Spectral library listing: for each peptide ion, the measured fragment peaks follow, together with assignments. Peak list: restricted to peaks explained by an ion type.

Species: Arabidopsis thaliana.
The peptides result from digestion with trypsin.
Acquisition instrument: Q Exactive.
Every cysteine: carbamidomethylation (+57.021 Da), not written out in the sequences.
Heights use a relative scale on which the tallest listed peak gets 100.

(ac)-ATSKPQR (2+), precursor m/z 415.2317
1) ion 158.093: 5.8 <y1-NH3>
2) ion 175.120: 41.5 <y1>
3) ion 197.093: 13.0 <b2-H2O>
4) ion 198.125: 4.1 <internal PQ-CO>
5) ion 215.105: 9.3 <b2>
6) ion 216.136: 15.1 <internal SK>
7) ion 226.120: 7.9 <internal PQ>
8) ion 264.667: 6.4 <y4++>
9) ion 284.125: 7.7 <b3-H2O>
10) ion 308.184: 7.8 <y5++>
11) ion 358.708: 18.2 <y6++>
12) ion 382.220: 4.1 <y3-H2O>
13) ion 383.206: 8.0 <y3-NH3>
14) ion 400.233: 100.0 <y3>
15) ion 406.225: 11.2 <precursor-H2O++>
16) ion 528.330: 19.5 <y4>
17) ion 615.361: 38.2 <y5>
18) ion 716.414: 17.1 <y6>
Certainty: high, 99%

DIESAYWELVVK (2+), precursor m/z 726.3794
1) ion 129.104: 6.0 <y1-H2O>
2) ion 130.087: 5.2 <y1-NH3>
3) ion 136.077: 11.7 <imm(Y)>
4) ion 147.114: 7.8 <y1>
5) ion 159.093: 6.5 <imm(W)>
6) ion 201.124: 100.0 <a2>
7) ion 229.119: 25.0 <b2>
8) ion 246.182: 9.6 <y2>
9) ion 316.130: 6.8 <internal WE>
10) ion 345.252: 6.3 <y3>
11) ion 358.163: 7.8 <b3>
12) ion 427.184: 6.0 <b4-H2O>
13) ion 429.214: 6.1 <internal WEL>
14) ion 458.338: 9.7 <y4>
15) ion 479.197: 6.6 <internal YWE>
16) ion 587.379: 7.3 <y5>
17) ion 592.281: 2.7 <internal YWEL>
18) ion 773.461: 17.4 <y6>
19) ion 936.520: 12.7 <y7>
20) ion 1007.555: 7.2 <y8>
21) ion 1094.596: 10.5 <y9>
22) ion 1223.632: 8.7 <y10>
Certainty: high, 99%

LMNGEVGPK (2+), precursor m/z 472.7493
1) ion 129.103: 14.9 <y1-H2O>
2) ion 130.087: 9.5 <y1-NH3>
3) ion 147.113: 5.2 <y1>
4) ion 217.138: 63.1 <a2>
5) ion 226.156: 5.5 <y2-H2O>
6) ion 244.166: 15.1 <y2>
7) ion 245.132: 4.7 <b2>
8) ion 301.114: 4.0 <internal NGE>
9) ion 301.188: 37.5 <y3>
10) ion 400.257: 29.0 <y4>
11) ion 586.324: 22.9 <y6>
12) ion 683.342: 19.5 <y7-NH3>
13) ion 700.367: 100.0 <y7>
14) ion 831.407: 40.4 <y8>
Certainty: high, 99%

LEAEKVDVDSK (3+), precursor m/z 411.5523
1) ion 129.103: 100.0 <y1-H2O>
2) ion 130.087: 13.7 <y1-NH3>
3) ion 147.114: 24.3 <y1>
4) ion 173.093: 25.7 <internal EA-CO>
5) ion 183.077: 7.7 <internal EA-H2O>
6) ion 187.109: 4.0 <internal VD-CO>
7) ion 201.088: 10.0 <internal EA>
8) ion 215.103: 7.5 <internal VD>
9) ion 215.140: 50.2 <a2>
10) ion 216.135: 15.1 <y2-H2O>
11) ion 234.146: 90.3 <y2>
12) ion 243.136: 16.4 <b2>
13) ion 330.131: 3.7 <internal EAE>
14) ion 343.199: 3.1 <internal KVD>
15) ion 349.174: 12.0 <y3>
16) ion 395.719: 9.2 <y7++>
17) ion 428.251: 8.7 <internal AEKV>
18) ion 448.243: 16.9 <y4>
19) ion 451.239: 6.3 <y8-H2O++>
20) ion 495.761: 9.0 <y9++>
21) ion 551.280: 8.6 <y10-H2O++>
22) ion 560.283: 3.7 <y10++>
23) ion 563.269: 28.1 <y5>
24) ion 662.339: 39.5 <y6>
25) ion 790.435: 19.4 <y7>
Certainty: high, 99%